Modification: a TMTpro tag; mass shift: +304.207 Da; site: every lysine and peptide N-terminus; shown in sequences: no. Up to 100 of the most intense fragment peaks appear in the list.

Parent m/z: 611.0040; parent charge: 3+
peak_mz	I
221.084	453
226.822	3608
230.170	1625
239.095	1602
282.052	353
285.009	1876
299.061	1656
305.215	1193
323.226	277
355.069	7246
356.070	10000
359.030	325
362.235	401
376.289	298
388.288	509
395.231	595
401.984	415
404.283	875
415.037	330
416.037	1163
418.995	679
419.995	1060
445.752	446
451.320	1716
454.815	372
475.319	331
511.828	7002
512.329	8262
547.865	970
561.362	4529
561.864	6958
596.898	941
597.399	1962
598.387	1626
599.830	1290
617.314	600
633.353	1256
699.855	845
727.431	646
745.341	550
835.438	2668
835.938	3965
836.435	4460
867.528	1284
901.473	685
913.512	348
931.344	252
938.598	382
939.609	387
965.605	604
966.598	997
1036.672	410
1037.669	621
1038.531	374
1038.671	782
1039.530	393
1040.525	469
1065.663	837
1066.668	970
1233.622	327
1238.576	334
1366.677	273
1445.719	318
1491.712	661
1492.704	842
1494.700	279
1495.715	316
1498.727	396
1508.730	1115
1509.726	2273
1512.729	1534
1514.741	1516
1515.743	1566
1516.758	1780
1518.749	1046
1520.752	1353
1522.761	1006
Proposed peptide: VNDREWEFK
P(correct): 90%
Competing matches: nothing close
Calculated mass: 1829.9921 Da
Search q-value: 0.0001
From protein: Flagellar hook protein FlgE (flgE, Q6MHY9)
Residues: 210-218
Fragment ions:
intact tag: 305.215
a1: 376.289
b4^2: 395.231
b1: 404.283
y1: 451.320
y2: 598.387
y6^2: 599.830
b7^2: 617.314
b3: 633.353
y3: 727.431
b5-NH3: 901.473
y4: 913.512
b7: 1233.622

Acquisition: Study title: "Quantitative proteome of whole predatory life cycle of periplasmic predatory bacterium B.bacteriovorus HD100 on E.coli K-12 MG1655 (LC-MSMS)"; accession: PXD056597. Organism of origin: Bdellovibrio bacteriovorus HD100. Sample conditions: strain: HD100 and K-12 MG1655; material: cell pellet; genotype: wild type; medium: Ca/HEPES buffer. Digestion: trypsin. The spectra were recorded on Orbitrap Fusion Lumos.